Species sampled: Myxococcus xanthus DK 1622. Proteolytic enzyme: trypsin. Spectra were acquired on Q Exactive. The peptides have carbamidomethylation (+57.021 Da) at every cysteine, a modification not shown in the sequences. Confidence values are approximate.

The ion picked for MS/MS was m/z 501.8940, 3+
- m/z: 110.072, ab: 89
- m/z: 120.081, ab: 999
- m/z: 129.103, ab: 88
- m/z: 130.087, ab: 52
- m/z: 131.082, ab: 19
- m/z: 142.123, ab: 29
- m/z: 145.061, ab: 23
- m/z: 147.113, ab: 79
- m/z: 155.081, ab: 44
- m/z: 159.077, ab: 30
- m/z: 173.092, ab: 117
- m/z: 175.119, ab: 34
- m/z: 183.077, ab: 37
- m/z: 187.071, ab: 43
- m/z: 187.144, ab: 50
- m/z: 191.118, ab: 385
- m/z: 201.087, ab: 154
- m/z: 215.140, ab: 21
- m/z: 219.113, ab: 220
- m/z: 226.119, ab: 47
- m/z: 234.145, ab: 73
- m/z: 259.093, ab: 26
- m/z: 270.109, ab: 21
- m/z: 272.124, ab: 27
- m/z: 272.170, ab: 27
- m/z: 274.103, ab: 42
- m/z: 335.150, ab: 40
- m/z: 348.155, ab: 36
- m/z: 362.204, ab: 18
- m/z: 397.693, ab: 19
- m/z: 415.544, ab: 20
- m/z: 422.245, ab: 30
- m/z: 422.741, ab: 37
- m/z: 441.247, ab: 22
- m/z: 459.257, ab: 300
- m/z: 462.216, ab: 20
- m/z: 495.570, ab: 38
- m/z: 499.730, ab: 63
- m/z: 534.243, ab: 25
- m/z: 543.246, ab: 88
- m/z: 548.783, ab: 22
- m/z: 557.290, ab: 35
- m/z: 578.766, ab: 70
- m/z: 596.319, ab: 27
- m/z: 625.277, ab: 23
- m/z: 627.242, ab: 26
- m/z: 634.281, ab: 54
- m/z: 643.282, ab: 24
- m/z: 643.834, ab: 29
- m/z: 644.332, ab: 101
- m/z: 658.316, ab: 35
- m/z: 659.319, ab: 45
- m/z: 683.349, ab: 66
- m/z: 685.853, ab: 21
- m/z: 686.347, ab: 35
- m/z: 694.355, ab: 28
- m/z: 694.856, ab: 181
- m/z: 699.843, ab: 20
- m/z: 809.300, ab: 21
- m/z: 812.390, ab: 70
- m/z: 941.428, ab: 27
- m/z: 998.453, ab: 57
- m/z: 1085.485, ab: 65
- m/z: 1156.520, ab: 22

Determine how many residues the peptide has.
14 amino acid residues.

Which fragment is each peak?
147.113 = y1+ +K; 234.145 = y2+ +S; 362.204 = y3+ +Q; 459.257 = y4+ +P; 596.319 = y5+ +H; 683.349 = y6+ +S; 812.390 = y7+ +E; 941.428 = y8+ +E; 998.453 = y9+ +G; 499.730 = y9++; 1085.485 = y10+ +S; 543.246 = y10++; 1156.520 = y11+ +A; 578.766 = y11++; 643.282 = y12++ +E; 219.113 = b2+ +FA; 348.155 = b3+ +E; 129.103 = y1-H2O+; 130.087 = y1-NH3+; 173.092 = y3-NH3++; 441.247 = y4-H2O+; 397.693 = y7-H2O++; 462.216 = y8-H2O++; 534.243 = y10-H2O++; 634.281 = y12-H2O++; 191.118 = a2+; 131.082 = internal AS-CO; 145.061 = internal SG; 159.077 = internal AS; 183.077 = internal AE-H2O; 187.071 = internal GE; 201.087 = internal AE; 226.119 = internal PQ; 259.093 = internal EE; 272.124 = internal AEA; 274.103 = internal SGE; 110.072 = imm(H); 120.081 = imm(F)

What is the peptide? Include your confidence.
FAEASGEESHPQSK (0.99)

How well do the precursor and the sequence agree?
Calculated m/z: 501.8952; error: -2.4 ppm.

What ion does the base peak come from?
m/z 120.081 = imm(F); the immonium ion of phenylalanine.

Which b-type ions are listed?
b2 and b3.